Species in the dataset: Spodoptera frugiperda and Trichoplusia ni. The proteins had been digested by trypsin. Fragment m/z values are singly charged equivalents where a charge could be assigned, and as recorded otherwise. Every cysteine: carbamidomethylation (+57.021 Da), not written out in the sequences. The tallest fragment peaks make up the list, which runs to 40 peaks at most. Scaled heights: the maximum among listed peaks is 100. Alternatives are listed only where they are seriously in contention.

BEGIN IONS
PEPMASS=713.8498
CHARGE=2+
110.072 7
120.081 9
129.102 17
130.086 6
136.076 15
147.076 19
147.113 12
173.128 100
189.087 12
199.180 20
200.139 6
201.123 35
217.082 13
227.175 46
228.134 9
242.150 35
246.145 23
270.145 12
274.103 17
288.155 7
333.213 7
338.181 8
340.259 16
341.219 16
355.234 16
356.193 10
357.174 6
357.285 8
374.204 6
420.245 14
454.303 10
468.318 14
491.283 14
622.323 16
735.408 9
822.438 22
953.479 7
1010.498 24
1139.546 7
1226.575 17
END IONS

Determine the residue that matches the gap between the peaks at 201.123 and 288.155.
Taking the difference yields 87.032, in agreement with serine (S), residue mass 87.032.

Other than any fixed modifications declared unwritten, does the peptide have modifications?
No modifications to list.

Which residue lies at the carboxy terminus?
Lysine [K].

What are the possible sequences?
SLSEGMSLMASSVK - 0.99

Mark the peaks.
129.102 y1-H2O | 130.086 y1-NH3 | 147.113 y1 | 173.128 a2 | 189.087 internal SE-CO | 201.123 b2 | 217.082 internal SE | 270.145 b3-H2O | 274.103 internal SEG | 288.155 b3 | 333.213 y3 | 420.245 y4 | 491.283 y5 | 622.323 y6 | 735.408 y7 | 822.438 y8 | 953.479 y9 | 1010.498 y10 | 1139.546 y11 | 1226.575 y12

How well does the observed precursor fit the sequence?
Error +0.5 ppm vs. calculated m/z 713.8495.

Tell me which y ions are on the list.
y1, y3, y4, y5, y6, y7, y8, y9, y10, y11 and y12.

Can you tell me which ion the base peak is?
The ion at m/z 173.128 is a2, corresponding to the first 2 residues (SL), charge 1+, minus CO.